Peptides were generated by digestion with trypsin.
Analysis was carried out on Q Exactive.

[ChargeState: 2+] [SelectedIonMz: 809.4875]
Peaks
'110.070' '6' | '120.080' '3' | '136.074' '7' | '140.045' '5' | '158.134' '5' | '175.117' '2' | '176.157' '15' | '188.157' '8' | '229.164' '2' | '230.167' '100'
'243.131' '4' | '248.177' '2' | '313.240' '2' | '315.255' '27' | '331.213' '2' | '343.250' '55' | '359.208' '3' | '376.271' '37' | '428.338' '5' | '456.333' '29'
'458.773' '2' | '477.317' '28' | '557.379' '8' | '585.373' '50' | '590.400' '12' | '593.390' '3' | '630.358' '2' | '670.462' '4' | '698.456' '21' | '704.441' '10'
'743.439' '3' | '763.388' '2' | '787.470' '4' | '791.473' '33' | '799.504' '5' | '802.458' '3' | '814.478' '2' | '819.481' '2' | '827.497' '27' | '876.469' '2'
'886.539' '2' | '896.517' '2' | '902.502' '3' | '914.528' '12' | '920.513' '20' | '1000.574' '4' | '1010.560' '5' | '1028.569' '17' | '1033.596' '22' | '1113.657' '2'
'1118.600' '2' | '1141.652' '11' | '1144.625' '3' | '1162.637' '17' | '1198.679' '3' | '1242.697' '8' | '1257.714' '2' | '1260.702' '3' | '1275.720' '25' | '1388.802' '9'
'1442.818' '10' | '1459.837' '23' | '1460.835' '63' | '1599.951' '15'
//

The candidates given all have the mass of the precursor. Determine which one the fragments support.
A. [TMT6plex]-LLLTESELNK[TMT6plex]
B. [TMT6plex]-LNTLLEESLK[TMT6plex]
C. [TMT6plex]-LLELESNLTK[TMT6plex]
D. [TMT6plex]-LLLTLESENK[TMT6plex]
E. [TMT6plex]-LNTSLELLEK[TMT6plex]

Option C: [TMT6plex]-LLELESNLTK[TMT6plex]. How many b and y ions match? 10 for A, 4 for B, 18 for C, 7 for D and 6 for E.

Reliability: 0.99
Fragment matches: intact tag = 230.167 | int(LE) = 243.131 | a1 = 315.255 | b1 = 343.250 | y1 = 376.271 | a2 = 428.338 | b2 = 456.333 | y2 = 477.317 | a3 = 557.379 | b3 = 585.373 | y3 = 590.400 | a4 = 670.462 | b4 = 698.456 | y4 = 704.441 | y5 = 791.473 | a5 = 799.504 | b5 = 827.497 | a6 = 886.539 | b6-18 = 896.517 | y6-18 = 902.502 | b6 = 914.528 | y6 = 920.513 | a7 = 1000.574 | b7-18 = 1010.560 | b7 = 1028.569 | y7 = 1033.596 | a8 = 1113.657 | b8 = 1141.652 | y8-18 = 1144.625 | y8 = 1162.637 | b9 = 1242.697 | y9-18 = 1257.714 | y9 = 1275.720